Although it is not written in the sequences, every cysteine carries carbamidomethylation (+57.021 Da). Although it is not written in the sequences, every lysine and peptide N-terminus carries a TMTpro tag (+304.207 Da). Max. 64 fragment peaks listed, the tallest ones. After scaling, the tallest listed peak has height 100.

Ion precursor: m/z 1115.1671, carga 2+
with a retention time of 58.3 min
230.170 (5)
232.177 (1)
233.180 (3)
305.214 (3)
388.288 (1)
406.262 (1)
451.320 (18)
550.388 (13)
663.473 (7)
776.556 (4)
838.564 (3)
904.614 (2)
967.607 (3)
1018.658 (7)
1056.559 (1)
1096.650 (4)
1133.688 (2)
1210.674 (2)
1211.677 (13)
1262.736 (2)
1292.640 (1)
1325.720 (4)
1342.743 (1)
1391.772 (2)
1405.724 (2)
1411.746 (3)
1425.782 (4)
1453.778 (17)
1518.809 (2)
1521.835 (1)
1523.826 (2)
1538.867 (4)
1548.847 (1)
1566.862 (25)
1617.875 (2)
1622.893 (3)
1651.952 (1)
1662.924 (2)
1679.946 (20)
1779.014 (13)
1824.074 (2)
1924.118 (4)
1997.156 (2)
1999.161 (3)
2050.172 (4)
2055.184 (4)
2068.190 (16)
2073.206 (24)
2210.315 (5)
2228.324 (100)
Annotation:
- 451.32: y1 +K
- 550.39: y2 +V
- 663.47: y3 +I
- 776.56: y4 +L
- 904.61: y5 +Q
- 1018.66: y6 +N
- 1133.69: y7 +D
- 1262.74: y8 +E
- 1391.77: y9 +E
- 1824.07: y10 +K
- 406.26: b1 +T
- 838.56: b2 +K
- 967.61: b3 +E
- 1096.65: b4 +E
- 1211.68: b5 +D
- 1325.72: b6 +N
- 1453.78: b7 +Q
- 1566.86: b8 +L
- 1679.95: b9 +I
- 1779.01: b10 +V
- 1548.85: b8-H2O
- 1662.92: b9-NH3
- 1425.78: a7
- 1538.87: a8
- 1651.95: a9
- 305.21: intact tag
Candidates: {"TKEEDNQLIVK": "99%"}
Modified residues: only the fixed ones
Chemical formula: C80[13C]21H172N18[15N]6O30
Calculated mass: 2228.3198 Da
Explained intensity: 47%
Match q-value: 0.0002
Protein's organism: Rattus norvegicus
Neutral mass: 2228.320 Da

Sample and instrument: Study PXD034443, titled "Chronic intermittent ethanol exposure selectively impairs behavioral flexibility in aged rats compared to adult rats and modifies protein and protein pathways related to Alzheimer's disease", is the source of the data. Organism: Rattus norvegicus. Sample conditions: material: hippocampus; time: young adult (8 weeks old at start); tmt mix: ethanol gavage and water gavage rats; fraction: 2. enzyme=trypsin. Data were collected on Q Exactive HF.